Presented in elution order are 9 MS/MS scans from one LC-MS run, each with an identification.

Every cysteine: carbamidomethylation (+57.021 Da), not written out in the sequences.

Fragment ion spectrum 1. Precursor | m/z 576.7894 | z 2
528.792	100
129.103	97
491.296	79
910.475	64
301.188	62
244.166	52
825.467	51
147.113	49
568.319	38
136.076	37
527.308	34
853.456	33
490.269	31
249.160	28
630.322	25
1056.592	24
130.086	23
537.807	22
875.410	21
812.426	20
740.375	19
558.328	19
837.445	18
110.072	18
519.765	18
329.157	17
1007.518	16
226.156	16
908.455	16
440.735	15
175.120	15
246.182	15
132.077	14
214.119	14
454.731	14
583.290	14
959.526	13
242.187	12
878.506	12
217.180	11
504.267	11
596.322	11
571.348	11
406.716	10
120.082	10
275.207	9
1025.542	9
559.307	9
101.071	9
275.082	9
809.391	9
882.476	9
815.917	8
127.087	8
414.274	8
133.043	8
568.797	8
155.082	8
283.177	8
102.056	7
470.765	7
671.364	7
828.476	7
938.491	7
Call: NCDEFLVKK (90%)
Matched peaks: 129.103 [y(1)-H2O+], 147.113 [y(1)+], 130.086 [y(1)-NH3+], 519.765 [y(8)++], 878.506 [y(7)+], 120.082 [imm(F)], 275.207 [y(2)+], 275.082 [b(2)+], 133.043 [imm(C(cam))], 102.056 [imm(E)]

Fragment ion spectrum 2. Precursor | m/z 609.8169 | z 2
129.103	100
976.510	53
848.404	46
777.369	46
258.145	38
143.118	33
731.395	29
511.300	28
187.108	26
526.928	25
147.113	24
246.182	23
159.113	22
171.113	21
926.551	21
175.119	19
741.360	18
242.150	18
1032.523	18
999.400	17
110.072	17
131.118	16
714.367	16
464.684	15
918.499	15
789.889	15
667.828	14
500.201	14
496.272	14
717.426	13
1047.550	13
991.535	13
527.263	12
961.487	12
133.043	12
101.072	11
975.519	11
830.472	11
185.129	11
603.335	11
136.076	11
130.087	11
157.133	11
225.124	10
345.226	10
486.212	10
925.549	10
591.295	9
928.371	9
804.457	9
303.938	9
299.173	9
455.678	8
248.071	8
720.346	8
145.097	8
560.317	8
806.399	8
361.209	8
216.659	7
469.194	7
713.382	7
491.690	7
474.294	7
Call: SVALAGCGQLSR (99%)
Matched peaks: 848.404 [y(8)+], 777.369 [y(7)+], 258.145 [b(3)+], 187.108 [b(2)+], 159.113 [a(2)+], 175.119 [y(1)+], 242.150 [int. LAG], 1032.523 [y(10)+], 961.487 [y(9)+], 133.043 [imm(C(cam))], 101.072 [imm(Q)], 299.173 [int. GQL], 720.346 [y(6)+], 560.317 [y(5)+]
Likely co-fragmented peptide: CSVQHDSNAVQELDVK (3+, m/z 610.29): 147.113 [y(1)+], 246.182 [y(2)+], 248.071 [b(2)+], 361.209 [y(3)+], 474.294 [y(4)+], 603.335 [y(5)+], 731.395 [y(6)+], 999.400 [b(9)+]

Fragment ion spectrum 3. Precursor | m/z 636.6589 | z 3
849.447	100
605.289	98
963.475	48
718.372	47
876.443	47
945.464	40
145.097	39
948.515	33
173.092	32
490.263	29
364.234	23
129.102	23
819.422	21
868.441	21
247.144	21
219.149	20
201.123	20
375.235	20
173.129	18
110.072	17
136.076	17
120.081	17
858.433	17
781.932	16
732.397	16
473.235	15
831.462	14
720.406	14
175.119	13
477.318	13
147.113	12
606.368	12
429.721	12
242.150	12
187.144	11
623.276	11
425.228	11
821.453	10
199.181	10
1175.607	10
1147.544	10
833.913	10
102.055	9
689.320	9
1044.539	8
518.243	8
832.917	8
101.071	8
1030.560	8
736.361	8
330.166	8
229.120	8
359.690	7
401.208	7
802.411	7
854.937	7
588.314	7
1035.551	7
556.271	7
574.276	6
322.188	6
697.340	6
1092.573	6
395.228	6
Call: TAAGTLFVHLCSESSTVK (90%)
Matched peaks: 145.097 [a(2)+], 173.092 [b(2)+], 129.102 [y(1)-H2O+], 868.441 [y(16)++], 110.072 [imm(H)], 120.081 [imm(F)], 147.113 [y(1)+], 1147.544 [y(10)+], 102.055 [imm(E)], 832.917 [y(15)++], 574.276 [y(10)++], 697.340 [y(12)++]

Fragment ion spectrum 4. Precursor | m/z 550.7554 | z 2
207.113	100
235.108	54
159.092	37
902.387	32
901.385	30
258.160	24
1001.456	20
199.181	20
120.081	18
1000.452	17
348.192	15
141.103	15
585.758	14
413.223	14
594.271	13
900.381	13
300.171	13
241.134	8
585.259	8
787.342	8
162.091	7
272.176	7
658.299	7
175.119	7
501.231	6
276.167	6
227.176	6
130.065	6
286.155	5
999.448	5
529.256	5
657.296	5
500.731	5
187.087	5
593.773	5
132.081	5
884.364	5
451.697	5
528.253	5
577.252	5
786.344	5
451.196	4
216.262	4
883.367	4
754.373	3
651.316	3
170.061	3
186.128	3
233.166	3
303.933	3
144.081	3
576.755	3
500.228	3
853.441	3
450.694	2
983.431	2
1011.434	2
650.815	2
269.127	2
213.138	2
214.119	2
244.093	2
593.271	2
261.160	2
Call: CSVGFPFMR (90%)
Matched peaks: 120.081 [imm(F)], 175.119 [y(1)+], 754.373 [y(6)+], 853.441 [y(7)+]
Likely co-fragmented peptide: SFLIWVNEEDHTR (3+, m/z 549.27): 235.108 [b(2)+], 276.167 [y(2)+], 348.192 [b(3)+], 413.223 [y(3)+], 528.253 [y(4)+], 657.296 [y(5)+], 900.381 [y(7)+], 999.448 [y(8)+]

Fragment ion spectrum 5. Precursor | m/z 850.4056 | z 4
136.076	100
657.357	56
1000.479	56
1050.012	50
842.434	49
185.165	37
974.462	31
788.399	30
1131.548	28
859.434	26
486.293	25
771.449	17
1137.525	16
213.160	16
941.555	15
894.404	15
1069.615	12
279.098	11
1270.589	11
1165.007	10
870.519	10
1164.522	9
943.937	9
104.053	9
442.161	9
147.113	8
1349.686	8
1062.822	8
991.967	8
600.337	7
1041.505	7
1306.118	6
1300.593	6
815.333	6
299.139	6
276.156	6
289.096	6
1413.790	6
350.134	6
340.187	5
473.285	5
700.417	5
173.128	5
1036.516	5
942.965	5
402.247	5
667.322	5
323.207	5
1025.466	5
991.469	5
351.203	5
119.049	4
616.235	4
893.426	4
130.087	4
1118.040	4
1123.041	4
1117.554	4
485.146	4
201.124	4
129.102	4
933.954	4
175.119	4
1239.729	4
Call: VITNFNSAHDTDRNLSVDVYYDAMGNPLEK (90%)
Matched peaks: 136.076 [imm(Y)], 657.357 [y(6)+], 1000.479 [b(18)++], 1050.012 [b(19)++], 185.165 [a(2)+], 974.462 [y(9)+], 788.399 [y(7)+], 1131.548 [b(20)++], 859.434 [y(8)+], 486.293 [y(4)+], 1137.525 [y(10)+], 213.160 [b(2)+], 279.098 [int. YD], 1270.589 [b(22)++], 104.053 [imm(M)], 442.161 [int. YYD], 147.113 [y(1)+], 1062.822 [y(28)+++], 991.967 [b(18)-NH3++], 600.337 [y(5)+], 1041.505 [b(19)-NH3++], 1306.118 [b(23)++], 1300.593 [y(11)+], 276.156 [y(2)+], 350.134 [int. YDA], 340.187 [int. PLE], 173.128 [int. LS-CO], 942.965 [b(17)++], 667.322 [b(18)+++], 991.469 [b(18)-H2O++], 893.426 [b(16)++], 130.087 [y(1)-NH3+], 1123.041 [b(20)-NH3++], 201.124 [int. LS], 129.102 [y(1)-H2O+], 933.954 [b(17)-H2O++]

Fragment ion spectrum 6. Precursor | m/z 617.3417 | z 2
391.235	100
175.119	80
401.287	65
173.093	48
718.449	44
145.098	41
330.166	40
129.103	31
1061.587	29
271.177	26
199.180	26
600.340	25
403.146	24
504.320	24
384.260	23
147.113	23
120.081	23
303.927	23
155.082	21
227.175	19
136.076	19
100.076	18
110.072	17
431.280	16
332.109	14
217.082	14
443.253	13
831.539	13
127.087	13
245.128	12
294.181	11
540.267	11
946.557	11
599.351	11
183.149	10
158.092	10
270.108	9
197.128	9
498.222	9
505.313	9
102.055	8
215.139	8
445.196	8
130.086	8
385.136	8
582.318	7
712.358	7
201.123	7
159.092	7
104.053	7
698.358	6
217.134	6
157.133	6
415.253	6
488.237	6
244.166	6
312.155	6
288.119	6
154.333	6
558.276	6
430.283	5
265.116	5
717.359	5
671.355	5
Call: ATDDITLLPFK (99%)
Matched peaks: 391.235 [y(3)+], 173.093 [b(2)+], 718.449 [y(6)+], 145.098 [a(2)+], 330.166 [int. DIT], 129.103 [y(1)-H2O+], 1061.587 [y(9)+], 199.180 [int. LL-CO], 403.146 [b(4)+], 504.320 [y(4)+], 147.113 [y(1)+], 120.081 [imm(F)], 155.082 [b(2)-H2O+], 227.175 [int. LL], 332.109 [int. TDD], 217.082 [int. TD], 443.253 [int. DITL], 831.539 [y(7)+], 245.128 [int. PF], 294.181 [y(2)+], 946.557 [y(8)+], 270.108 [b(3)-H2O+], 197.128 [int. IT-H2O], 498.222 [b(5)-H2O+], 215.139 [int. IT], 445.196 [int. TDDI], 130.086 [y(1)-NH3+], 385.136 [b(4)-H2O+], 712.358 [b(7)-H2O+], 217.134 [int. PF-CO], 312.155 [int. DIT-H2O], 288.119 [b(3)+]

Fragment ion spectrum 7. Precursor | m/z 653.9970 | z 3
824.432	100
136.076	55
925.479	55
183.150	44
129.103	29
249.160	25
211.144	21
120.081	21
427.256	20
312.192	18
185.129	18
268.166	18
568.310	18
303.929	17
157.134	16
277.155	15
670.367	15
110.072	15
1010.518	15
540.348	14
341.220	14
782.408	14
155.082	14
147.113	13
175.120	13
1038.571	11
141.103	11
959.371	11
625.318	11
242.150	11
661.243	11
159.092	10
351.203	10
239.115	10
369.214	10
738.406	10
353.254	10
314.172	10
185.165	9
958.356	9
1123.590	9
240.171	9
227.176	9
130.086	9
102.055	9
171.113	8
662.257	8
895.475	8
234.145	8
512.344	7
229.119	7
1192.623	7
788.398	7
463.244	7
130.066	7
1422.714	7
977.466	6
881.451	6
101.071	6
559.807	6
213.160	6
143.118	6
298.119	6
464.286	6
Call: IWTHPWCLQLDYISK (90%)
Matched peaks: 136.076 [imm(Y)], 129.103 [y(1)-H2O+], 110.072 [imm(H)], 147.113 [y(1)+], 625.318 [y(5)+], 159.092 [imm(W)], 738.406 [y(6)+], 130.086 [y(1)-NH3+], 234.145 [y(2)+], 1422.714 [y(11)+], 101.071 [imm(Q)]

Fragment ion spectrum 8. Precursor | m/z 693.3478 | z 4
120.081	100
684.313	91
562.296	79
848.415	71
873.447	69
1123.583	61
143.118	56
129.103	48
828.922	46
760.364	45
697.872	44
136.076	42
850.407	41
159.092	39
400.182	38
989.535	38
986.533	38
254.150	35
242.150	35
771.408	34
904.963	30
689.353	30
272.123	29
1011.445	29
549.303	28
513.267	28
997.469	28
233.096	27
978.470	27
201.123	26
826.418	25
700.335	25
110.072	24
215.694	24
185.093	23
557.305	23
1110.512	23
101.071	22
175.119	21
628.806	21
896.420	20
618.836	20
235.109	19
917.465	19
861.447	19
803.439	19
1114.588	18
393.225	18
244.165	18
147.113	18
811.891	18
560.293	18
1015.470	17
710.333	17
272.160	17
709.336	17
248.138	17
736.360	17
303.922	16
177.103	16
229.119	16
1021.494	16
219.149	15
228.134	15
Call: EMSEKLPEAVDFGTLPSLHFVHMR (90%)
Matched peaks: 120.081 [imm(F)], 562.296 [y(9)++], 1123.583 [y(9)+], 828.922 [y(14)++], 697.872 [y(12)++], 254.150 [int. GTL-H2O], 771.408 [y(13)++], 904.963 [y(16)-H2O++], 689.353 [y(5)+], 997.469 [b(9)-H2O+], 233.096 [a(2)+], 826.418 [y(6)+], 700.335 [b(6)-H2O+], 110.072 [imm(H)], 175.119 [y(1)+], 618.836 [y(10)++], 1015.470 [b(9)+], 272.160 [int. GTL]

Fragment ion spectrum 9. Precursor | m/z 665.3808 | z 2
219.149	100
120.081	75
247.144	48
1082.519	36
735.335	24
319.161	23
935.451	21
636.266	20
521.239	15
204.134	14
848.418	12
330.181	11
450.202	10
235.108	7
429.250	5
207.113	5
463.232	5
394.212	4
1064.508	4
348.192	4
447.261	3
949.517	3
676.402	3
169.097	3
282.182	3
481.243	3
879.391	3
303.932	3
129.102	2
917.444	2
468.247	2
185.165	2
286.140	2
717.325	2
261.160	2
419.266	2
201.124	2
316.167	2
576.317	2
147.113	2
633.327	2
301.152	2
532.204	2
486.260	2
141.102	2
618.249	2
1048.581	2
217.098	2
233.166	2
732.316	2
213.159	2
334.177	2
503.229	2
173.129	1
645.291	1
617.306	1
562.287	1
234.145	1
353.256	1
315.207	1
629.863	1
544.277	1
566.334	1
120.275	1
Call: APLVCLPVFVSK (90%)
Matched peaks: 120.081 [imm(F)], 949.517 [y(8)+], 676.402 [y(6)+], 169.097 [b(2)+], 282.182 [b(3)+], 129.102 [y(1)-H2O+], 147.113 [y(1)+], 141.102 [a(2)+], 1048.581 [y(9)+], 234.145 [y(2)+], 629.863 [y(11)++]

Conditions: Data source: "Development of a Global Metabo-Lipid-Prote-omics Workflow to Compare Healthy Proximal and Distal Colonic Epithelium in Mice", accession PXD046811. This one is from Mus musculus. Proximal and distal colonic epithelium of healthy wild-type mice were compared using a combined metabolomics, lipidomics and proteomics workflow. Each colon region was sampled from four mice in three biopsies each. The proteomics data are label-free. The sample: genotype: wild type; health: healthy. The proteins had been digested by trypsin. The measurements used Q Exactive HF-X as the mass spectrometer and HCD for fragmentation.